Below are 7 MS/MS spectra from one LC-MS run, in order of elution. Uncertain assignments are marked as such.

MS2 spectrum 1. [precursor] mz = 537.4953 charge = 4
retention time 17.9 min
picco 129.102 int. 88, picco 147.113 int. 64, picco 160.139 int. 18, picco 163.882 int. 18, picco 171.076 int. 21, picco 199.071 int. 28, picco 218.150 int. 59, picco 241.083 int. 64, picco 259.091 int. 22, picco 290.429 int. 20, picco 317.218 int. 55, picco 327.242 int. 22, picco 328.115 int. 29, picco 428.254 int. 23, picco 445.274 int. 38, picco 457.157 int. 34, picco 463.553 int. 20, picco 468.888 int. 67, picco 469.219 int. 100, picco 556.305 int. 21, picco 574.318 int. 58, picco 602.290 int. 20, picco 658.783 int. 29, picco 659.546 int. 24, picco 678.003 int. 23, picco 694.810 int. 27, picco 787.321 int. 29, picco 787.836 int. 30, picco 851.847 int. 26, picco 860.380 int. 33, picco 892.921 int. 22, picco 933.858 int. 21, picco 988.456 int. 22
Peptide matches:
1. [-18.0106]-ESEEEEKKEESAGEEQVAK	65%
Precursor neutral mass: 2145.952 Da
Peaks accounted for:
147.113: y1
218.150: y2
317.218: y3
445.274: y4
574.318: y5
199.071: b2
328.115: b3
457.157: b4
658.783: b11++
787.321: b14++
851.847: b15++
129.102: y1-H2O
428.254: y4-NH3
556.305: y5-H2O
171.076: a2
241.083: internal-EE-H2O
259.091: internal-EE

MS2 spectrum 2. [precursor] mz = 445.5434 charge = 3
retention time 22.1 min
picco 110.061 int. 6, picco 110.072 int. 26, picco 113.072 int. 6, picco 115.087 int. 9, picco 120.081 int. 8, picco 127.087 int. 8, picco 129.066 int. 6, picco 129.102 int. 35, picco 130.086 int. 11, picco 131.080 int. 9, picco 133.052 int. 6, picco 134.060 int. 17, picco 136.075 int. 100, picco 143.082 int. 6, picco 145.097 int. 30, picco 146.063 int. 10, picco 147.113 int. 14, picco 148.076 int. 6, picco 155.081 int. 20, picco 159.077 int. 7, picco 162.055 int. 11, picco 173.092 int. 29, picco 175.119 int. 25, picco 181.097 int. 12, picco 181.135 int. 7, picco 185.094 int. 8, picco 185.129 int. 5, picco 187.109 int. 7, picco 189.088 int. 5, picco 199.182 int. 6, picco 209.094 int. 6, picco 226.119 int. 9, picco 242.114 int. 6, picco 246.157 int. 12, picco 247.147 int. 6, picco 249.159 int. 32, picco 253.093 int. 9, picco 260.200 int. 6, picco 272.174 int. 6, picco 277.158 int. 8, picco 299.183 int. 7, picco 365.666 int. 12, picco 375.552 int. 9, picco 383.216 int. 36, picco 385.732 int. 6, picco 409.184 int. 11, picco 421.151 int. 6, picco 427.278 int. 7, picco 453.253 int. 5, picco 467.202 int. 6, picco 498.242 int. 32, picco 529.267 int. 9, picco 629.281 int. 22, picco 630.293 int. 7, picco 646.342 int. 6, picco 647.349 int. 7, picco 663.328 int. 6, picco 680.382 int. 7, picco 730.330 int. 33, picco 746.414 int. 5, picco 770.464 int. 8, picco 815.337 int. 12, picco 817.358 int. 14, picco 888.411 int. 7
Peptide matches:
1. YLATAST[-18.0106]M[+15.9949]DHAR	45%
2. YLATAS[-18.0106]TM[+15.9949]DHAR	25%
3. YLAT[-18.0106]ASTM[+15.9949]DHAR	15%
Same sequence; the site is what is uncertain.
Precursor neutral mass: 1333.608 Da
Peaks accounted for (first sequence):
175.119: y1
246.157: y2
383.216: y3
498.242: y4
815.337: y7
277.158: b2
888.411: b9-CH4SO
249.159: a2
242.114: internal-AST[-18.0106]
110.072: H immonium
136.075: Y immonium

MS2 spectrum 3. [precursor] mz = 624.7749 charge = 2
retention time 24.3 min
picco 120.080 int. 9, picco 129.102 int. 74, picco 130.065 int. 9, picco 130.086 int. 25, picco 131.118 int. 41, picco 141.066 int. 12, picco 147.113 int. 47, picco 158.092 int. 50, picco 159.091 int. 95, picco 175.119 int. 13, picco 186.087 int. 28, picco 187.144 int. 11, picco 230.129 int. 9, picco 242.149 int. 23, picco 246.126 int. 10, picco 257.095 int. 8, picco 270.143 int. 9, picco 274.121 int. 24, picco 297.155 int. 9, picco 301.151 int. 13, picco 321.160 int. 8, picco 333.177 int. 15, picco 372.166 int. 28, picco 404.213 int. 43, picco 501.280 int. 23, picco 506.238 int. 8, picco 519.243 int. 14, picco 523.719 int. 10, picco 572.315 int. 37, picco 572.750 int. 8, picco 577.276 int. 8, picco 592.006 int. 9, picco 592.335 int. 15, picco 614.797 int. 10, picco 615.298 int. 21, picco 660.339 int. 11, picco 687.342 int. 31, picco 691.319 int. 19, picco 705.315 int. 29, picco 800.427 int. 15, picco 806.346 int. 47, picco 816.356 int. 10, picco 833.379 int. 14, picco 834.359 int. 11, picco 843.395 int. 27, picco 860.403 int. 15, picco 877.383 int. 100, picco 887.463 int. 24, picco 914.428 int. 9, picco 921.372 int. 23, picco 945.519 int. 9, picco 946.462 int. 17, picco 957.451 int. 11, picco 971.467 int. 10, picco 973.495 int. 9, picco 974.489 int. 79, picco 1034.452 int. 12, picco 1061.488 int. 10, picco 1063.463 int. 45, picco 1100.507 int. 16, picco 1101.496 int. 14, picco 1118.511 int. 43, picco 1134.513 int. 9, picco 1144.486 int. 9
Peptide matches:
1. NAWADNANACAK	99%
Modifications: none; Calculated mass: 1247.5353 Da; Bonds covered: 8 of 11; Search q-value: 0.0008; Precursor neutral mass: 1247.535 Da
Peaks accounted for:
147.113: y1
321.160: y3
506.238: y5
577.276: y6
691.319: y7
806.346: y8
877.383: y9
1063.463: y10
186.087: b2
372.166: b3
129.102: y1-H2O
130.086: y1-NH3
523.719: y10-NH3++
158.092: a2
159.091: W immonium

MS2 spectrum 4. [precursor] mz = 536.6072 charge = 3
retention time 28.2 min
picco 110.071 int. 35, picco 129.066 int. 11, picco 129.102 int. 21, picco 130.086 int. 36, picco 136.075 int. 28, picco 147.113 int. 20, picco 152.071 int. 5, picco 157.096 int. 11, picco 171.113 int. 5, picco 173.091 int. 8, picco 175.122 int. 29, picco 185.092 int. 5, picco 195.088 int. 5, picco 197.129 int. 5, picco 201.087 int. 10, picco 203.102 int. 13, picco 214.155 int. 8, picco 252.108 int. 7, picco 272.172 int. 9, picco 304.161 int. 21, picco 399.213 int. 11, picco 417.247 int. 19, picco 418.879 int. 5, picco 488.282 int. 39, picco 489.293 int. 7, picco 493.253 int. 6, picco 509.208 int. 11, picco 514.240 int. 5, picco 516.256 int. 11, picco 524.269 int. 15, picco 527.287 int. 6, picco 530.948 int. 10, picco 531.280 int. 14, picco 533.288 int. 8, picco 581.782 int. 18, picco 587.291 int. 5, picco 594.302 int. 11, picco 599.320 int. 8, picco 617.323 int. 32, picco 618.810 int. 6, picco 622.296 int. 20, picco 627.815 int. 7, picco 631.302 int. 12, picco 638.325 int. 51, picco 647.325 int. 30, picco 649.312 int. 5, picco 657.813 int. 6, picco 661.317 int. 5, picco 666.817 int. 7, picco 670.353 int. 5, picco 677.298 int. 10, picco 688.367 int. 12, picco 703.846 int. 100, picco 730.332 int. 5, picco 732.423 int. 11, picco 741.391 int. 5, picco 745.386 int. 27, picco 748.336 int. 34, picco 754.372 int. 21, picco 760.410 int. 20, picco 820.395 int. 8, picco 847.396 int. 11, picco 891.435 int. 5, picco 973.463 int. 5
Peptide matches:
1. NRYVNIVAYDHSR at M+1	99%
Modifications: none; Calculated mass: 1605.8012 Da; Bonds covered: 8 of 12; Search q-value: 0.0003; Precursor neutral mass: 1606.800 Da (M+1 peak)
Peaks accounted for:
175.122: y1
399.213: y3
514.240: y4
677.298: y5
748.336: y6
847.396: y7
533.288: b4
647.325: b5
760.410: b6
730.332: y6-H2O
516.256: b4-NH3
110.071: H immonium
136.075: Y immonium

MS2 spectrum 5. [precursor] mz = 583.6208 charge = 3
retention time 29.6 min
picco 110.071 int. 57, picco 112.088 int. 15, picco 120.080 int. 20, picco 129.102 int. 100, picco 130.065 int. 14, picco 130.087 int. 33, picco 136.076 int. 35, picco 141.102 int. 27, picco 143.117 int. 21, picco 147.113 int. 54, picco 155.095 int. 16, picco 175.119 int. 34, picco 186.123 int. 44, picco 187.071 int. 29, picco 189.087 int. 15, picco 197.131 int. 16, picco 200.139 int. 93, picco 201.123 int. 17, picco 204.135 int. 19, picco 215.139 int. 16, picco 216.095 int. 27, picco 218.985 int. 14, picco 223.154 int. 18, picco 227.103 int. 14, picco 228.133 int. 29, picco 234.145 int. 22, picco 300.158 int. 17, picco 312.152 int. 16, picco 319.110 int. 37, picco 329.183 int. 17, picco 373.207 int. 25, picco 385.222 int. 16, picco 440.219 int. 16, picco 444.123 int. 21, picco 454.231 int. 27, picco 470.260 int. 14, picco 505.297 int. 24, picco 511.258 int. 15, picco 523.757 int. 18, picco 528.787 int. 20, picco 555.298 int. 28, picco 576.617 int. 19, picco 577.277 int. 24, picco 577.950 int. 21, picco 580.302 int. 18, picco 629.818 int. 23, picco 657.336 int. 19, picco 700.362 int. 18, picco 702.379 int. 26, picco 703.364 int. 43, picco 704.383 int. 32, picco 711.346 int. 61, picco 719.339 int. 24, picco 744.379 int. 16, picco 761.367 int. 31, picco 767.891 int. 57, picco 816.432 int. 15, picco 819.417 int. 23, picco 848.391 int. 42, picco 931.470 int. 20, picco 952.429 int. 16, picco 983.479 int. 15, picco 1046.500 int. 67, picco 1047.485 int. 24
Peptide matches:
1. NLTSSSLN[+0.9840]DISDKPEK	99%
Modifications: deamidation on N8; Calculated mass: 1747.8476 Da; Bonds covered: 9 of 15; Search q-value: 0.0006; Precursor neutral mass: 1747.841 Da
Peaks accounted for:
147.113: y1
373.207: y3
816.432: y7
931.470: y8
523.757: y9++
580.302: y10++
761.367: y14++
228.133: b2
329.183: b3
703.364: b7
1046.500: b10
129.102: y1-H2O
130.087: y1-NH3
300.158: y5-NH3++
312.152: b3-NH3
200.139: a2
577.950: precursor-NH3+++

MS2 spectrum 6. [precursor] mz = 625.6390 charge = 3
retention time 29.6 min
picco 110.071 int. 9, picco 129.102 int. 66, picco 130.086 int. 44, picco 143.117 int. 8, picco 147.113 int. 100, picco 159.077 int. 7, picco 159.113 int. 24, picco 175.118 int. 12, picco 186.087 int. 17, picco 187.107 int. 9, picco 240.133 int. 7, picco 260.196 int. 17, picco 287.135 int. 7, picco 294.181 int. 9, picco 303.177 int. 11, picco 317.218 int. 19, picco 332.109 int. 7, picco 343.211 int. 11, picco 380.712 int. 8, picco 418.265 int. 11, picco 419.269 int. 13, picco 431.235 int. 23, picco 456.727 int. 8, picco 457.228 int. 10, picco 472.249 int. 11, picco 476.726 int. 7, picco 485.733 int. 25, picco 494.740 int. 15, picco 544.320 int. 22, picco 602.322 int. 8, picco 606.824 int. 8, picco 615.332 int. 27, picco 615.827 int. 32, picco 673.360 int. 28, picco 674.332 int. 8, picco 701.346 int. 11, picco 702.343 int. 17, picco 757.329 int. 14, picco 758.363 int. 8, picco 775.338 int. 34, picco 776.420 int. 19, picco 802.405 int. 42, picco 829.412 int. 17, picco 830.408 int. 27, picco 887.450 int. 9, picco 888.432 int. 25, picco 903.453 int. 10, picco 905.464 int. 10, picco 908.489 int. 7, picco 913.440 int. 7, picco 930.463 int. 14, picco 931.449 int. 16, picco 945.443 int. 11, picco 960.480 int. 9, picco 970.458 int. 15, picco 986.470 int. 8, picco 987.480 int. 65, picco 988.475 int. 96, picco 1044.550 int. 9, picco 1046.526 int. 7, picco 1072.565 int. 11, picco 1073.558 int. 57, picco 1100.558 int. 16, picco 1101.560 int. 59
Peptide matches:
1. KLSDDN[+0.9840]TIGQEEIQQR	95%
Modifications: deamidation on N6; Calculated mass: 1873.9017 Da; Bonds covered: 9 of 15; Precursor neutral mass: 1873.895 Da
Peaks accounted for:
175.118: y1
303.177: y2
431.235: y3
544.320: y4
673.360: y5
802.405: y6
930.463: y7
987.480: y8
1100.558: y9
775.338: b7
888.432: b8
945.443: b9
913.440: y7-NH3
456.727: y7-H2O++
457.228: y7-NH3++
970.458: y8-NH3
485.733: y8-NH3++
757.329: b7-H2O
332.109: internal-DN[+0.9840]T

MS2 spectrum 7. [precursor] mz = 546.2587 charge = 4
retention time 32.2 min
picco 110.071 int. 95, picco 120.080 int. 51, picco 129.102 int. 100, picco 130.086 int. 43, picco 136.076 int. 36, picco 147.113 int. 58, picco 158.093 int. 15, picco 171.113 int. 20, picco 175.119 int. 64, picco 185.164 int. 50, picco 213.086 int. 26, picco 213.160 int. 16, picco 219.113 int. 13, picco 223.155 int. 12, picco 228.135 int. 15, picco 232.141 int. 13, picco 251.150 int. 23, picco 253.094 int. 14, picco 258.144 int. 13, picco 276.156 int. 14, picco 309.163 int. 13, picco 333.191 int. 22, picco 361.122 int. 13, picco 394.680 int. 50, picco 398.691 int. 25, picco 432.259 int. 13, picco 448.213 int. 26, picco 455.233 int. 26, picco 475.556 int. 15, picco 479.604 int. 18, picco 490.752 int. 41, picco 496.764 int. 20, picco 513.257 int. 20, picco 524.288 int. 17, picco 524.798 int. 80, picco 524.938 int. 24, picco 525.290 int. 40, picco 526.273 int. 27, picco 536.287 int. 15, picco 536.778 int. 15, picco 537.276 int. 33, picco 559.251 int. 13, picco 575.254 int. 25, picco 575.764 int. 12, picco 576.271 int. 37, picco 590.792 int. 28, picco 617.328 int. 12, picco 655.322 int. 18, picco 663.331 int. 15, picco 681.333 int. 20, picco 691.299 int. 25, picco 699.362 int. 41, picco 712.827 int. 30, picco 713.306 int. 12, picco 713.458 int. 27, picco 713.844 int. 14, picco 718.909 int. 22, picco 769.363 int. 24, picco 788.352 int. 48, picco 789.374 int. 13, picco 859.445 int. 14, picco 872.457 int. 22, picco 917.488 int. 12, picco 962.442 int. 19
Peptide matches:
1. HLATGH[+15.9949]YLAAEVDPDQDASR	60%
Precursor neutral mass: 2181.006 Da
Peaks accounted for:
175.119: y1
333.191: y3
448.213: y4
576.271: y5
691.299: y6
788.352: y7
394.680: y7++
251.150: b2
398.691: b7++
455.233: b8++
490.752: b9++
526.273: b10++
590.792: b11++
158.093: y1-NH3
559.251: y5-NH3
223.155: a2
110.071: H immonium
136.076: Y immonium

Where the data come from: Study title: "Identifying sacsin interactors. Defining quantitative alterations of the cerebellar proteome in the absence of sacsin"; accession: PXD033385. Organisms in this study: Homo sapiens and Mus musculus. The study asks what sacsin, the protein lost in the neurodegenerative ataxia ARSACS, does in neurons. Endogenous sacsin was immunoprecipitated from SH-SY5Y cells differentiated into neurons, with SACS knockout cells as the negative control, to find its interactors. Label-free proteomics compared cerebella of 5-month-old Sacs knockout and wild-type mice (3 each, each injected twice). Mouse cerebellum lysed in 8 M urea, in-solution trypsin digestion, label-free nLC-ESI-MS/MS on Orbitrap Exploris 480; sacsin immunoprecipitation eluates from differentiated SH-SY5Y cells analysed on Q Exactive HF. Protease: trypsin. Fragmented using HCD.